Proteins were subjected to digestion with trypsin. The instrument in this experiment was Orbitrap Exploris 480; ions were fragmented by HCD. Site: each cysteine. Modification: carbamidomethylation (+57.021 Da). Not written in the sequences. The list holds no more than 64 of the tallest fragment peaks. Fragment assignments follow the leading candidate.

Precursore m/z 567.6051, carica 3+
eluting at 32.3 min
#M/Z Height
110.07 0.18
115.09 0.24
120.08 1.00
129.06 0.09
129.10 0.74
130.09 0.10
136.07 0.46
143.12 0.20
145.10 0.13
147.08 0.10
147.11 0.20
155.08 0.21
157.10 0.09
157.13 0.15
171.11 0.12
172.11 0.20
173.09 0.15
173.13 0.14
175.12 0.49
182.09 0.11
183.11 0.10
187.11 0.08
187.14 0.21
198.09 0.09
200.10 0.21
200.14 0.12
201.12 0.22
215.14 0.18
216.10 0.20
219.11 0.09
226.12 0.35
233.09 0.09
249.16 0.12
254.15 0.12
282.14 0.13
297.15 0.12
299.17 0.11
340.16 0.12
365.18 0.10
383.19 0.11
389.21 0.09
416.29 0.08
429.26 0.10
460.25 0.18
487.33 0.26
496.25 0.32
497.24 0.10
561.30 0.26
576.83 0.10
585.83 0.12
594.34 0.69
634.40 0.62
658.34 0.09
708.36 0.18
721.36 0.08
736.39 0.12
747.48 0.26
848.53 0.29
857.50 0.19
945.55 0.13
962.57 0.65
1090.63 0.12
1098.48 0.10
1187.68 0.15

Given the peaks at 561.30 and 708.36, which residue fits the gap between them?
The two peaks differ by 147.06; this matches phenylalanine (F), residue mass 147.07.

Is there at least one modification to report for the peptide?
No reportable modification.

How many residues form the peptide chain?
Number of residues: 15.

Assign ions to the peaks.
{"120.08": "Imm-F", "175.12": "y1+", "187.14": "a2+", "215.14": "b2+", "389.21": "y3+", "460.25": "y4+", "561.30": "y5+", "708.36": "y6+", "1098.48": "y10+"}

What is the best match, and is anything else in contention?
LTMEKGDSMFTAVDR
Confidence in the match: near certain
Looks chimeric with: QAVTNPQNTLFAIKR, 3+, precursor 567.65. Ions: b2+ 200.10, b3+ 299.17, y3+ 416.29, y4+ 487.33, y5+ 634.40, y6+ 747.48, y7+ 848.53, y8+ 962.57, y9+ 1090.63, y10+ 1187.68